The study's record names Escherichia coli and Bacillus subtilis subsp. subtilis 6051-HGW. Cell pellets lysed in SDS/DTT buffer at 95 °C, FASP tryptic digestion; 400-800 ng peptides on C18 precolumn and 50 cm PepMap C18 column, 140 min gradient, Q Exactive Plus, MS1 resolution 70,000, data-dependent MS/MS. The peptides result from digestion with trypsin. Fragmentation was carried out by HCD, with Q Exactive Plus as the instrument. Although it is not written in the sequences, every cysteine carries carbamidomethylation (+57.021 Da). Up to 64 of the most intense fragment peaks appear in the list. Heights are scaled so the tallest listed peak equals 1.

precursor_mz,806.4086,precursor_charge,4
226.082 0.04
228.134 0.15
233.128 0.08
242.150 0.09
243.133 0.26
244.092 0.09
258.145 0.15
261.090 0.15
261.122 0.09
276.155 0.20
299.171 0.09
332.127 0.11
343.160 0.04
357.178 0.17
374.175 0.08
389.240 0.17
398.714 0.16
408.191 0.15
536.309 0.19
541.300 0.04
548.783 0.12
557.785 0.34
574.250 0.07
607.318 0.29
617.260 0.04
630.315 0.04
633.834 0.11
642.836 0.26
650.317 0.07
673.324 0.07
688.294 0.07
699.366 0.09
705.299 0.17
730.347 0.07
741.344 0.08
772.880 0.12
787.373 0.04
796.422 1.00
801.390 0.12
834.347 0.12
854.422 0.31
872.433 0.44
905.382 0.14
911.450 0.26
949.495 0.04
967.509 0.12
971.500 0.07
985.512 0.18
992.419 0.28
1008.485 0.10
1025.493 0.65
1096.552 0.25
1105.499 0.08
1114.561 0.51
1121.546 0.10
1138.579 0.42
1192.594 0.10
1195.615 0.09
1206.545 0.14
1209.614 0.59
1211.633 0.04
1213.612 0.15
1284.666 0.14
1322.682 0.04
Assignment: ELGTKDDLLEVAMELENIALNDPYFIEK, 99%
Mods: none
Chemical formula: C144H228N32O49S
Calculated monoisotopic mass: 3221.6054 Da
Error: -0.0 ppm
Matched intensity: 82%
Bonds covered: 16 of 27
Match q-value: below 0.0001
Protein: Citrate synthase (gltA, P0ABH7)
Measured neutral mass: 3221.605 Da
Fragment annotation: int(EN-H2O) at 226.08 | int(NI) at 228.13 | int(PY-CO) at 233.13 | b2 at 243.13 | int(EN) at 244.09 | y2-H2O at 258.15 | int(ME) at 261.09 | int(PY) at 261.12 | y2 at 276.16 | int(NIA) at 299.17 | int(AME) at 332.13 | int(LND) at 343.16 | int(LEN) at 357.18 | int(MEL) at 374.18 | y3 at 389.24 | y6²⁺ at 398.71 | int(PYF) at 408.19 | y4 at 536.31 | b10-H2O²⁺ at 548.78 | b10²⁺ at 557.79 | b11²⁺ at 607.32 | b12-H2O²⁺ at 633.83 | b12²⁺ at 642.84 | int(PYFIE) at 650.32 | y5 at 699.37 | b7-H2O at 741.34 | b14²⁺ at 772.88 | y6 at 796.42 | b8-H2O at 854.42 | b8 at 872.43 | y7 at 911.45 | b9-H2O at 967.51 | b9 at 985.51 | y8 at 1025.49 | b10-H2O at 1096.55 | b10 at 1114.56 | y9-NH3 at 1121.55 | y9 at 1138.58 | y10-NH3 at 1192.59 | b11-H2O at 1195.62 | y10 at 1209.61 | b12 at 1284.67
Apparently also in the isolation window: LQTLGLTQGTVVTISAEGEDEQK/3 at m/z 806.42, with b2 at 242.15 | y6 at 705.30 | y7 at 834.35 | y8 at 905.38 | y9 at 992.42 | y10 at 1105.50 | y11 at 1206.55